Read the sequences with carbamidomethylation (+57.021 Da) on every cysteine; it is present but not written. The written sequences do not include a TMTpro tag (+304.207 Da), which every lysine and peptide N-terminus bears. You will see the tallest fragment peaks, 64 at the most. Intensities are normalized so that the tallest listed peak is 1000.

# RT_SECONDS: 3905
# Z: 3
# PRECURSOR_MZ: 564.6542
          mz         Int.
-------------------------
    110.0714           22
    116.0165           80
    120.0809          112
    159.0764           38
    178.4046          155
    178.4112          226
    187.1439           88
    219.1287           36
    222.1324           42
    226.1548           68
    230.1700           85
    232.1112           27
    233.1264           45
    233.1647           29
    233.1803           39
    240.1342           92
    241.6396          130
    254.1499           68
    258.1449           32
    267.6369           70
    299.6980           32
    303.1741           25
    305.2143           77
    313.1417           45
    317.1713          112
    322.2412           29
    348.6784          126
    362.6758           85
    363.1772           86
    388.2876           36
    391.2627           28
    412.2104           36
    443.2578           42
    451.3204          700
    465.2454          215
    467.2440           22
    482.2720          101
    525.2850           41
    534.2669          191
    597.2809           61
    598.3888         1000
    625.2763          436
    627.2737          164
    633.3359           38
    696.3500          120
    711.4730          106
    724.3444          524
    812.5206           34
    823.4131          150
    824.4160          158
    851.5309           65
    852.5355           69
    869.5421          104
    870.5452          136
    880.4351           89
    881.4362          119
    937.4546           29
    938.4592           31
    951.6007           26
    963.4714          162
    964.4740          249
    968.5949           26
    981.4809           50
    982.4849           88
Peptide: CCVVGTLFK
Certainty: very high
Also possible: none close
Calculated monoisotopic mass: 1690.9396 Da
Mass error: +0.7 ppm
Bonds covered: 8 of 8
From protein: DNA polymerase delta subunit 2 (POLD2, P49005)
Protein positions: 91-99
Organism: Homo sapiens
Precursor neutral mass: 1690.941 Da
Assigned peaks:
ion	m/z
imm. F	120.08
int(GT)	159.08
int(VGT-H2O)	240.13
int(VGT)	258.14
y2++	299.70
intact tag	305.21
y1	451.32
b1	465.25
a2	597.28
y2	598.39
b2	625.28
a3	696.35
y3	711.47
b3	724.34
y4	812.52
b4	823.41
b4 13C	824.42
y5-H2O	851.53
y5-H2O 13C	852.54
y5	869.54
b5	880.44
b6-H2O	963.47
b6	981.48

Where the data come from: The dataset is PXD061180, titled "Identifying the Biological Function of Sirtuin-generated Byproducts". Sample origin: Homo sapiens. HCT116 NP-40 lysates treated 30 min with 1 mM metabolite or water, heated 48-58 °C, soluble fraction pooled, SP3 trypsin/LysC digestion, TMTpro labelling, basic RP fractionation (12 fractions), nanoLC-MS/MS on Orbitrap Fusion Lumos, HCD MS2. Experimental condition: strain: HCT116; material: cell lysate; extract: soluble fraction after 48-58 °C heat gradient; multiplexed treatments: water control, O-acetyl-ADP-ribose, ADP-ribose, nicotinamide, NAD, AMP (1 mM each). Cleavage enzyme: trypsin. The measurements used Orbitrap Fusion Lumos as the mass spectrometer and HCD for fragmentation.